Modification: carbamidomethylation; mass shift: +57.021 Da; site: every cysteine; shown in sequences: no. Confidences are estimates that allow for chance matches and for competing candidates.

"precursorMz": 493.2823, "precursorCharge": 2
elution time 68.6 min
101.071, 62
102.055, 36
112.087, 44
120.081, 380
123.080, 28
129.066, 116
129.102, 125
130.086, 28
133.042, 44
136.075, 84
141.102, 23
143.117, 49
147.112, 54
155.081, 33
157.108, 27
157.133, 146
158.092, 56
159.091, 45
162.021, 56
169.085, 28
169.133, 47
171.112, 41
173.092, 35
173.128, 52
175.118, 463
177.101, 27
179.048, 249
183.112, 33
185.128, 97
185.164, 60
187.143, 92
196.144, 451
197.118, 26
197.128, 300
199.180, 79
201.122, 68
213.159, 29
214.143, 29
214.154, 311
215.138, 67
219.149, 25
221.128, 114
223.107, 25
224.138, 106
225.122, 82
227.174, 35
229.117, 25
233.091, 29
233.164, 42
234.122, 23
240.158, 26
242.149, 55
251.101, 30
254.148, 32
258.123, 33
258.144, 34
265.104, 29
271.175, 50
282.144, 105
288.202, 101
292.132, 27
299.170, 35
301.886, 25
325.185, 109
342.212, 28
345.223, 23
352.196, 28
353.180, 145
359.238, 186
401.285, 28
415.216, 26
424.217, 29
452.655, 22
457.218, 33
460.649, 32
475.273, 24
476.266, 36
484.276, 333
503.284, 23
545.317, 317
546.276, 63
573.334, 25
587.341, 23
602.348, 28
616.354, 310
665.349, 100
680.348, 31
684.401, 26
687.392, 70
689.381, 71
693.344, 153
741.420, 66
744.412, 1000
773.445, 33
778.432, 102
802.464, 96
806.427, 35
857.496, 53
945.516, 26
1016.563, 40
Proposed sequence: QIGAAWAIR (confidence 0.99)
Mods: none | Monoisotopic mass: 984.5505 Da | Bond coverage: 8 of 8 | Protein match: Golgi-associated plant pathogenesis-related protein 1 (Glipr2, A0A2B4S9F4) | Residues: 311-319 | Precursor neutral mass: 984.550 Da | Residues the ladder does not order: none
What each peak is: 744.412 (y7), 175.118 (y1), 484.276 (p-H2O++), 545.317 (y4), 214.154 (a2), 616.354 (y5), 359.238 (y3), 157.133 (internal AI-CO), 353.180 (b4-NH3), 129.066 (internal GA), 224.138 (b2-H2O), 282.144 (b3-NH3), 288.202 (y2), 185.128 (internal AI), 225.122 (b2-NH3), 687.392 (y6), 101.071 (a1), 158.092 (y1-NH3), 242.149 (b2), 857.496 (y8), 271.175 (a3), 143.117 (internal IG-CO), 159.091 (Imm-W), 112.087 (Imm-R-NH3), 171.112 (internal IG), 299.170 (b3), 258.123 (internal AW), 680.348 (b7-H2O), 424.217 (b5-NH3), 342.212 (y3-NH3), 352.196 (b4-H2O), 157.108 (y1-H2O)

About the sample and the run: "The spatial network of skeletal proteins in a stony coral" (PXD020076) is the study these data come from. The analysed material came from Stylophora pistillata. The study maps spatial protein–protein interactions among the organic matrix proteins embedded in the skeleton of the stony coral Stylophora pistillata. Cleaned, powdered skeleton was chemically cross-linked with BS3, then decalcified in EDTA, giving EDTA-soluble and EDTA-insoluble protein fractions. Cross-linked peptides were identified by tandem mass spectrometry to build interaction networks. Bleached skeletal powder cross-linked with BS3 (5 or 10 mM), decalcified in 0.5 M EDTA into soluble and insoluble fractions, SDS-PAGE stacked, in-gel trypsin digestion; C18 reversed-phase LC-MS/MS on Q Exactive HF, cross-link search. Sample details: material: skeleton (cleaned skeletal powder); treatment: BS3 cross-linking; extract: EDTA-insoluble skeletal organic matrix. Protease: trypsin. MS used: Q Exactive HF.